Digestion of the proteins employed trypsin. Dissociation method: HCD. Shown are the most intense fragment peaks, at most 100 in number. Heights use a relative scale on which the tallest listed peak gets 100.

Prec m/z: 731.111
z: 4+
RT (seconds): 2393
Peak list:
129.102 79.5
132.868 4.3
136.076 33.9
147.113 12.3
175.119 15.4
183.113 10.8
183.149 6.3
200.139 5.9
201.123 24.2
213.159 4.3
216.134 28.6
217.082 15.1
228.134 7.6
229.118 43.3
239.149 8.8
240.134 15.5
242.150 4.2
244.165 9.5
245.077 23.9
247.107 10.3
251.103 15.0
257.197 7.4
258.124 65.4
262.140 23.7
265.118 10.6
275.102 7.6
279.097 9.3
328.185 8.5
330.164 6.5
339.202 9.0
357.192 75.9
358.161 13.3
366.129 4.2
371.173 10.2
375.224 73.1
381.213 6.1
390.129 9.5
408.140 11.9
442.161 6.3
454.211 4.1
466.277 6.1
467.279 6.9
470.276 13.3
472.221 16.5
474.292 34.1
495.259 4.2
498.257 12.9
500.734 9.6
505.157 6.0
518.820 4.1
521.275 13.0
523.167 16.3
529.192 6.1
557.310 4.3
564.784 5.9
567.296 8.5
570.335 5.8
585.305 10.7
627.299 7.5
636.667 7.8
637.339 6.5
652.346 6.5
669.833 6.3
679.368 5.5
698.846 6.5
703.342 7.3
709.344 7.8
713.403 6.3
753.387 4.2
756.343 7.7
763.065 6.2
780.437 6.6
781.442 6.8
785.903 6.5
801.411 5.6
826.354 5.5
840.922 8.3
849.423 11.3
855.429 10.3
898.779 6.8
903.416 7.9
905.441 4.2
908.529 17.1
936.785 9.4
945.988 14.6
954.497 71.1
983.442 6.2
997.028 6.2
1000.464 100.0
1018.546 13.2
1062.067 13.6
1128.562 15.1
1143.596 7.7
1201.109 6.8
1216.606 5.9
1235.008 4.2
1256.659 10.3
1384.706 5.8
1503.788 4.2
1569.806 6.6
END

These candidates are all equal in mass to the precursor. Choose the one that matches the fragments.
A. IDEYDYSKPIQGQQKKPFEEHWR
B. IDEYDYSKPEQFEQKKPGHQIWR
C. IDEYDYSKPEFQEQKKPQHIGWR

Answer: A, IDEYDYSKPIQGQQKKPFEEHWR. b and y ions matched: 24 for A, 14 for B and 13 for C.

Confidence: 99%
Annotation: {"y7": 1000.464, "y15²⁺": 954.497, "b2": 229.118, "immonium Y": 136.076, "a2": 201.123, "internal DEYD": 523.167, "y1": 175.119, "y8": 1128.562, "y15-NH3²⁺": 945.988, "y17²⁺": 1062.067, "b3": 358.161, "y16²⁺": 1018.546, "y3": 498.257, "internal DEY": 408.140, "y13²⁺": 849.423, "y20³⁺": 855.429, "y9": 1256.659, "y7²⁺": 500.734, "internal DEY-H2O": 390.129, "y22³⁺": 936.785, "internal PIQ": 339.202, "y13-NH3²⁺": 840.922, "y6": 903.416, "y15³⁺": 636.667, "y5": 756.343, "y18²⁺": 1143.596, "y4": 627.299, "y19²⁺": 1201.109, "y12": 1569.806, "a3": 330.164, "internal PIQGQQ": 652.346, "internal YDY": 442.161, "y7-NH3": 983.442, "internal YDYS": 529.192, "y8²⁺": 564.784, "y10": 1384.706, "y16³⁺": 679.368, "internal PFEEHW": 826.354, "internal DYS": 366.129}